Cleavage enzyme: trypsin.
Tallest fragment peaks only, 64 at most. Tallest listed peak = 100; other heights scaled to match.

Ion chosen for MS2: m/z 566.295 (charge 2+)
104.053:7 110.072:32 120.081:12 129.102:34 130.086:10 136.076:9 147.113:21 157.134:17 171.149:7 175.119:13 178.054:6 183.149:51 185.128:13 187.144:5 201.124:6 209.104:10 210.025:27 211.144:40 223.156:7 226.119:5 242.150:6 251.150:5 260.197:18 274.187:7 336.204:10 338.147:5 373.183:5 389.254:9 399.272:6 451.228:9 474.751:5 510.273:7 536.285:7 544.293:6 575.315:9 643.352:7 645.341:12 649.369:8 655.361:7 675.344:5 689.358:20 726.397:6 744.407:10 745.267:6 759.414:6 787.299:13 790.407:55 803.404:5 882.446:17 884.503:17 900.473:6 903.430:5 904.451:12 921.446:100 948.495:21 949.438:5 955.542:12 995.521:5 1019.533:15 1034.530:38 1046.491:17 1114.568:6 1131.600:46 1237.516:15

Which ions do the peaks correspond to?
- 104.05: imm M
- 175.12: y1
- 183.15: a2
- 211.14: b2
- 389.25: y3
- 575.32: y5
- 689.36: y6
- 790.41: y7
- 903.43: y8-H2O
- 921.45: y8
- 1034.53: y9

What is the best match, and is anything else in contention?
PLMTNADLTR [almost certain, 99%]